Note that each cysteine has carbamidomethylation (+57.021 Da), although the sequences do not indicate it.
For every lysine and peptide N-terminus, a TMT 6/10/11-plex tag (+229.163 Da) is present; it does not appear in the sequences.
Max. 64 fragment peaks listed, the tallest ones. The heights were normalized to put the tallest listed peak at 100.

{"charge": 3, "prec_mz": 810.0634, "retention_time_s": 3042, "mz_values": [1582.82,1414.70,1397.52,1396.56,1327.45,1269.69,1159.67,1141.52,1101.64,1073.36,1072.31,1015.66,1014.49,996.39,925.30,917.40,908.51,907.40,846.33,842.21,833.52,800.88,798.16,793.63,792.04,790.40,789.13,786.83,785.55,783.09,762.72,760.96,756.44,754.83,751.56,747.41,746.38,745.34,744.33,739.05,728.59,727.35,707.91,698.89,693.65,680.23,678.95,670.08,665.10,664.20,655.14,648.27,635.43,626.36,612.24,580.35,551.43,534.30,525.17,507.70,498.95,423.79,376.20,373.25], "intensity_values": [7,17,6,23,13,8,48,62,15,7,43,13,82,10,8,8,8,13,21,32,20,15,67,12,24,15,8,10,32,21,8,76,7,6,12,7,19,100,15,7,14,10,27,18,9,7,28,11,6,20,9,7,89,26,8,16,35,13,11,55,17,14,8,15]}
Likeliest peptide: S[Phospho]PDASSAFSPASPATPNGTK
Est. probability: 80%
Runners-up: SPDAS[Phospho]SAFSPASPATPNGTK (confidence 15%)
From protein: mRNA export factor GLE1 (GLE1, Q53GS7)
Peak labels under the best match: 376.20 -> y1, 534.30 -> y3, 648.27 -> y4, 745.34 -> y5, 373.25 -> y5++, 846.33 -> y6, 423.79 -> y6++, 917.40 -> y7, 1014.49 -> y8, 507.70 -> y8++, 1101.64 -> y9, 551.43 -> y9++, 1269.69 -> y11, 635.43 -> y11++, 678.95 -> y12++, 680.23 -> b4, 925.30 -> b7, 1072.31 -> b8, 1159.67 -> b9, 1327.45 -> b11, 664.20 -> b11++, 1414.70 -> b12, 707.91 -> b12++, 1582.82 -> b14, 792.04 -> b14++, 842.21 -> b15++, 727.35 -> y5-H2O, 996.39 -> y8-H2O, 626.36 -> y11-H2O++, 907.40 -> b7-H2O, 1141.52 -> b9-H2O, 655.14 -> b11-H2O++, 1396.56 -> b12-H2O, 698.89 -> b12-H2O++, 793.63 -> b15-H3PO4++, 833.52 -> b15-H2O++, 746.38 -> y5 13C, 908.51 -> b7-H2O 13C, 1015.66 -> y8 13C, 1073.36 -> b8 13C, 1397.52 -> b12-H2O 13C

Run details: Organism: Homo sapiens. The sample: strain: HEK293T; material: cells; extract: phosphopeptide enrichment (Fe-NTA); fraction: 5. Proteolysis was carried out with trypsin. Acquisition: CID on Orbitrap Fusion Lumos. Expect fragment mass errors of up to 0.5 m/z.